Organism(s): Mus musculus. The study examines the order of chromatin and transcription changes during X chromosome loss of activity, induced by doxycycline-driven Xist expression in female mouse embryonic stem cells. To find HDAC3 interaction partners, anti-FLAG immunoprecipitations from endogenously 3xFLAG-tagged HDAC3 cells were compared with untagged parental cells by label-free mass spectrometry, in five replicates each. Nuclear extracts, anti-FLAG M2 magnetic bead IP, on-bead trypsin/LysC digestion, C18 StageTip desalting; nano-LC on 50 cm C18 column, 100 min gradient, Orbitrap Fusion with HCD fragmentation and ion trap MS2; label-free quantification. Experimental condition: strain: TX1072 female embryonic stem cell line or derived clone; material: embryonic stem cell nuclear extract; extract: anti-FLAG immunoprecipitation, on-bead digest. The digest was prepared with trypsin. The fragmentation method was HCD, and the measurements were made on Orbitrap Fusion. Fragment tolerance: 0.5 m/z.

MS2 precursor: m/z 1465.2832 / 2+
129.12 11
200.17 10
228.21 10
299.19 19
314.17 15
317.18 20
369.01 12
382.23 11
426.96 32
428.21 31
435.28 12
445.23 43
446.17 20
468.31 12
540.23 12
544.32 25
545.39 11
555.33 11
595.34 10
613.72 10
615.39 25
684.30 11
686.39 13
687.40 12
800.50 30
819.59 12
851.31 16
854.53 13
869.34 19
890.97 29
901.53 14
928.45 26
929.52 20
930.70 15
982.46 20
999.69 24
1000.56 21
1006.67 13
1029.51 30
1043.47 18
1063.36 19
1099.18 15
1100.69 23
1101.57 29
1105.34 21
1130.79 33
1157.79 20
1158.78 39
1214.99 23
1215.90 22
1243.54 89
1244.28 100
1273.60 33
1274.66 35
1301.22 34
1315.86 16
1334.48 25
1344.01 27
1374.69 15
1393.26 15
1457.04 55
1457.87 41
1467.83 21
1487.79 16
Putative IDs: {"SLEDALNRTSSVTLQTITAQNAAVQAVK": 0.98}
Calculated mass: 2928.5516 Da | Explained intensity: 33% | Bonds covered: 12 of 27 | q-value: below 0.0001 | Protein match: MICOS complex subunit Mic60 (Immt, Q8CAQ8) | Neutral mass: 2928.552 Da | Stretches of unproven order: S1-T9, S10-V12, Q15-I17, V24-Q25, A26-K28
Assignments: 129.12 y1-H2O | 228.21 y2-H2O | 299.19 y3-H2O | 317.18 y3 | 445.23 y4 or b4 | 544.32 y5 | 545.39 y5 M+1 | 615.39 y6 | 686.39 y7 | 800.50 y8 | 928.45 y9 | 929.52 y9 M+1 | 982.46 b9-H2O | 999.69 y10 | 1000.56 b9 | 1100.69 y11 | 1243.54 y24 2+ or b24 2+ | 1273.60 b12 | 1374.69 b13 | 1487.79 b14